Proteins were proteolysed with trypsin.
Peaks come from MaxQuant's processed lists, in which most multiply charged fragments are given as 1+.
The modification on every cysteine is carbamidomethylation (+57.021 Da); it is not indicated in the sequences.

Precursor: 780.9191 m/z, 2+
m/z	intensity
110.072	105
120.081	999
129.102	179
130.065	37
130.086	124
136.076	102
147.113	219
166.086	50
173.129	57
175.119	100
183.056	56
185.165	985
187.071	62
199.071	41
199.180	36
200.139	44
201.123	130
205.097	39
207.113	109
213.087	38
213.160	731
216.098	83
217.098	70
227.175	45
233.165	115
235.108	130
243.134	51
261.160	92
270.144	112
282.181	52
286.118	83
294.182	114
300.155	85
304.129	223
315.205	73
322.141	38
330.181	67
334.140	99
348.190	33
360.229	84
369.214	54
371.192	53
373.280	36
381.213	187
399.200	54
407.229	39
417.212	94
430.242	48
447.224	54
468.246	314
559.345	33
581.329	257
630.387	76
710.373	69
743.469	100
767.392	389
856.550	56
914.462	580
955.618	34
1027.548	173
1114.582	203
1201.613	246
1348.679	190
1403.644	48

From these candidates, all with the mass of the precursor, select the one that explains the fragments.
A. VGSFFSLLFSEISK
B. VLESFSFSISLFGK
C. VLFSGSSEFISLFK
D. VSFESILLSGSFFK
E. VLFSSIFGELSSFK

Option E. Compare the matched b and y ions: 2 for A, 3 for B, 7 for C, 2 for D and 14 for E.

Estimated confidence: high, 99%
Marked peaks: 120.08 is F immonium, 185.17 is a2, 213.16 is b2, 914.46 is y8, 767.39 is y7, 468.25 is y4, 581.33 is y5, 1201.61 is y11, 304.13 is internal FSS-H2O, 147.11 is y1, 1114.58 is y10, 1348.68 is y12, 381.21 is y3, 129.10 is y1-H2O, 1027.55 is y9, 201.12 is internal SI, 235.11 is internal FS, 130.09 is y1-NH3, 233.17 is internal LF-CO, 294.18 is y2, 207.11 is internal FS-CO, 334.14 is internal FGE, 261.16 is internal LF, 300.16 is internal GEL, 360.23 is b3, 217.10 is internal FS-H2O, 710.37 is y6, 330.18 is internal LFS-H2O, 187.07 is internal GE, 173.13 is internal SI-CO, 447.22 is internal IFGE, 243.13 is internal EL, 205.10 is internal FG, 322.14 is internal FSS, 348.19 is internal LFS